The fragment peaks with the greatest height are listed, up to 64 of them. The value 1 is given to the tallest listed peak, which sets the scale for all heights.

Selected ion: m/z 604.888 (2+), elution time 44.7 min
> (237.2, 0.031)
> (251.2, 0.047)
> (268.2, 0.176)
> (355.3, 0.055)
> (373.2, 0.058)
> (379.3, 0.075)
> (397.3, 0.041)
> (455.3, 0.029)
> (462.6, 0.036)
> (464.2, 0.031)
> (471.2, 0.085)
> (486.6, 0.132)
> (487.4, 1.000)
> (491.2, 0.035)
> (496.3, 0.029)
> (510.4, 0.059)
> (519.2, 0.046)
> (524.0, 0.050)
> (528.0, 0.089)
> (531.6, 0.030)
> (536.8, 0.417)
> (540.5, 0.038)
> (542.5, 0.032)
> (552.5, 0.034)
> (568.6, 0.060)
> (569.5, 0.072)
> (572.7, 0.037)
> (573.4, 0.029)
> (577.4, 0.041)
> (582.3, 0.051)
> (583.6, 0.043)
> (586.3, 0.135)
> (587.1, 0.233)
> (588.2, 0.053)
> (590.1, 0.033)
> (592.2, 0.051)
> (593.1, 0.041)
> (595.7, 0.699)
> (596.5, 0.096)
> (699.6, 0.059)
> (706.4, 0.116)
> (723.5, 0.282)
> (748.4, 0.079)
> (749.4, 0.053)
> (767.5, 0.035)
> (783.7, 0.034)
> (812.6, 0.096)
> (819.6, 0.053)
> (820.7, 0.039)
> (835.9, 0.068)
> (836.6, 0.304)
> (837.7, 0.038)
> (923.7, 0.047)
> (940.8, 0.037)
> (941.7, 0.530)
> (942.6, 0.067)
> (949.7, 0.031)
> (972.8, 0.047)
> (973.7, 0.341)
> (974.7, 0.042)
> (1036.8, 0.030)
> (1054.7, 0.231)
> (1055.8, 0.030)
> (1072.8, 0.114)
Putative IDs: {"K[+8.0142]VHINVIEIK[+8.0142]": "99%"}
Modifications: a heavy SILAC label on K1 and a heavy SILAC label on K10 | Monoisotopic mass: 1207.7623 Da | Observed mass: 1207.761 Da
Assignments:
268.2  y2
355.3  b3-H2O
373.2  b3
379.3  y3-H2O
397.3  y3
486.6  b4
487.4  y8^2
510.4  y4
528.0  b9^2 or y9-H2O^2
536.8  y9^2
595.7  parent-H2O^2
699.6  b6
706.4  y6-NH3
723.5  y6
812.6  b7
819.6  y7-NH3
836.6  y7
837.7  y7 M+1
923.7  b8-H2O
941.7  b8
942.6  b8 M+1
973.7  y8
974.7  y8 M+1
1036.8  b9-H2O
1054.7  b9
1072.8  y9

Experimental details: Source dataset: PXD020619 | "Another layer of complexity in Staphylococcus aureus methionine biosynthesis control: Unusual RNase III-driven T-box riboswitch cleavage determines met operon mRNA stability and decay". The sample material stems from Staphylococcus aureus subsp. aureus str. Newman. Protease used: trypsin. MS/MS fragmentation: CID. Low-resolution MS/MS; allow 0.5 m/z on fragment masses.